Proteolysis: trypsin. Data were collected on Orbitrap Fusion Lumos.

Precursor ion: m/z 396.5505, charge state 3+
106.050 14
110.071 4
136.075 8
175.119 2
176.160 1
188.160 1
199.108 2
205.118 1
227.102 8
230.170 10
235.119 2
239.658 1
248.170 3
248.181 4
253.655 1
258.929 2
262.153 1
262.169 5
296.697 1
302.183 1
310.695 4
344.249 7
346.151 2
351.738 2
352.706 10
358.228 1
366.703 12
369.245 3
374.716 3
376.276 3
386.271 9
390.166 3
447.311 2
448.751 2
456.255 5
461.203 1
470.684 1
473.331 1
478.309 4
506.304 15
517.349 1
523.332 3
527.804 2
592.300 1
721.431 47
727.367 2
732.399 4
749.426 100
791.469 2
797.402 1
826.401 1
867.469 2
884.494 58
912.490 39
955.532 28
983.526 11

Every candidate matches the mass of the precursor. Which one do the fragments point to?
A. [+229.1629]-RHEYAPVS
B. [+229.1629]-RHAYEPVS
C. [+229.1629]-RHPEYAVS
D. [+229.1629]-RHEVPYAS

The answer is C.

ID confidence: confident
Interpreted peaks: 106.050: y1+, 110.071: Imm-H, 136.075: Imm-Y, 199.108: int(PE-CO), 205.118: y2+, 227.102: int(PE), 230.170: intact tag, 235.119: int(HP), 253.655: b2-NH3++, 262.169: b2++, 302.183: b3-NH3++, 310.695: b3++, 366.703: b4-NH3++, 386.271: b1+, 390.166: int(PEY), 461.203: int(PEYA), 506.304: b2-NH3+, 523.332: b2+, 721.431: a4+, 732.399: b4-NH3+, 749.426: b4+, 884.494: a5+, 912.490: b5+, 955.532: a6+, 983.526: b6+